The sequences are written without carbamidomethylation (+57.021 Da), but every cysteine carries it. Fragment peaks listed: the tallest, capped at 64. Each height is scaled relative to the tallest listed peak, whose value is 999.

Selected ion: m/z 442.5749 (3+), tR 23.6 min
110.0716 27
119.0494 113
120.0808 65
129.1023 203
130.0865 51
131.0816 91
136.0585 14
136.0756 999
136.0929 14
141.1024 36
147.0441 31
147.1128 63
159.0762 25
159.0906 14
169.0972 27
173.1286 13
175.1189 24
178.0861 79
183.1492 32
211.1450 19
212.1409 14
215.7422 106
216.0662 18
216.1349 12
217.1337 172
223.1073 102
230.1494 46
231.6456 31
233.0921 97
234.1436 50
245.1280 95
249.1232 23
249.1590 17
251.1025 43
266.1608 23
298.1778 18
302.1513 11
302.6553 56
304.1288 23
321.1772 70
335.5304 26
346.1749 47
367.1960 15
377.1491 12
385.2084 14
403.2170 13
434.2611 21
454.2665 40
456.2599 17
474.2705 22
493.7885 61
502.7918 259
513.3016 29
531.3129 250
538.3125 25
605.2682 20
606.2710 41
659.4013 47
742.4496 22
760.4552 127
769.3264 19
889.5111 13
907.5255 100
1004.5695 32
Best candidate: YSAPFTKPLSSK
Estimated confidence: 0.99
Mods: none
Molecular formula: C62H96N14O18
Theoretical neutral mass: 1324.7027 Da
Matched intensity: 82%
Cleavages seen: 9 of 11
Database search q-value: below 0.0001
Fragment matches:
* 120.0808 = imm. F
* 129.1023 = y1-H2O
* 130.0865 = y1-NH3
* 131.0816 = int. SA-CO
* 136.0756 = imm. Y
* 141.1024 = int. AP-CO
* 147.1128 = y1
* 159.0762 = int. SA
* 169.0972 = int. AP
* 183.1492 = int. PL-CO
* 211.1450 = int. PL
* 212.1409 = int. TK-H2O
* 216.1349 = y2-H2O
* 217.1337 = int. PF-CO
* 223.1073 = a2
* 230.1494 = int. TK
* 233.0921 = b2-H2O
* 234.1436 = y2
* 245.1280 = int. PF
* 249.1232 = int. FT
* 251.1025 = b2
* 266.1608 = y5++
* 298.1778 = int. PLS
* 304.1288 = b3-H2O
* 321.1772 = y3
* 335.5304 = y9+++
* 346.1749 = int. PFT
* 385.2084 = int. PLSS
* 434.2611 = y4
* 454.2665 = y8++
* 474.2705 = int. PFTK
* 493.7885 = y9-H2O++
* 502.7918 = y9++
* 513.3016 = y5-H2O
* 531.3129 = y5
* 538.3125 = y10++
* 742.4496 = y7-H2O
* 760.4552 = y7
* 889.5111 = y8-H2O
* 907.5255 = y8
* 1004.5695 = y9

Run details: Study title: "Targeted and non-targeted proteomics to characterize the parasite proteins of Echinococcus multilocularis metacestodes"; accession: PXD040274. The sample was taken from Echinococcus multilocularis. Recorded for this sample: material: metacestode vesicle tissue; method: nanoLC C18, Q Exactive, data-dependent label-free. Proteins were cut into peptides with trypsin. Ions fragmented via HCD.